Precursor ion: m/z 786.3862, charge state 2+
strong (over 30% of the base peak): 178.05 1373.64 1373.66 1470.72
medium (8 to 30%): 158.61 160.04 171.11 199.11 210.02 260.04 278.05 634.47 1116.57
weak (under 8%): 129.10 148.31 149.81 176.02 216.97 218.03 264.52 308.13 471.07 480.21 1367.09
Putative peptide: TPPC(cam)C(cam)DALIAAGVAR, 0.60
Neutral mass: 1570.758 Da
Fragment annotation: 1116.57 [y11]; 1373.66 [y13]; 1470.72 [y14]; 199.11 [b2]; 171.11 [a2]

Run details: The specimen is from Escherichia coli. Sample conditions: strain: chi1488 (minicell-producing); material: minicells (cell poles); extract: anti-GFP pull-down of MS2-GFP-bound RNA, on-bead tryptic digest. Enzyme used for proteolysis: trypsin. Spectra were acquired on Q Exactive Plus. The software merged each recognised isotope cluster into one peak at charge 1.